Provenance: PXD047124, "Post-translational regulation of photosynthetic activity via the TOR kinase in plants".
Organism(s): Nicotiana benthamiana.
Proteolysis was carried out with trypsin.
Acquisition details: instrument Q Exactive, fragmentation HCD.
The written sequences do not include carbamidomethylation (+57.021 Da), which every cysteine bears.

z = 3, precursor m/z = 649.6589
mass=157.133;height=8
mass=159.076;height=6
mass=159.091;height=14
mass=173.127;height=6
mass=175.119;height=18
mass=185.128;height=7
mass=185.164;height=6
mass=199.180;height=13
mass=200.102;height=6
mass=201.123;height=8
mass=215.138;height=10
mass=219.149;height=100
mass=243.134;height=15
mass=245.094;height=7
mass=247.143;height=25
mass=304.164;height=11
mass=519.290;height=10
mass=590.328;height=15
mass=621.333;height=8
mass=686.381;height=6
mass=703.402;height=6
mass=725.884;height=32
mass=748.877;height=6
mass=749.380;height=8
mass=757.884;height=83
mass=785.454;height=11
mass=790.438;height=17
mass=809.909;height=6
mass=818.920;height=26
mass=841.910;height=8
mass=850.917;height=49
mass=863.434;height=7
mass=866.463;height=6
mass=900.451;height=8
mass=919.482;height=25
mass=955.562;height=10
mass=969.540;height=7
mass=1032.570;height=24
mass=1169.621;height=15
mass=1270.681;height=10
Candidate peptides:
* FVGEPM(ox)THLESIASSAVR, very strong
Mods: oxidation on M6
Monoisotopic mass: 1945.9568 Da
Intensity explained: 86%
Order taken from the database: P5-M6, S14-V17
Fragment ions:
- 157.133: internal IA-28
- 159.076: internal AS
- 173.127: internal SI-28
- 175.119: y1
- 185.128: internal IA
- 201.123: internal SI
- 215.138: internal LE-28
- 219.149: a2
- 243.134: internal LE
- 245.094: internal PM(ox)
- 247.143: b2
- 304.164: b3
- 519.290: y5
- 590.328: y6
- 686.381: y7-17
- 703.402: y7
- 725.884: y14-64^2+
- 748.877: y14-18^2+
- 749.380: y14-17^2+
- 757.884: y14^2+
- 790.438: y8
- 818.920: y16-64^2+
- 841.910: y16-18^2+
- 850.917: y16^2+
- 900.451: y17^2+
- 919.482: y9
- 1032.570: y10
- 1169.621: y11
- 1270.681: y12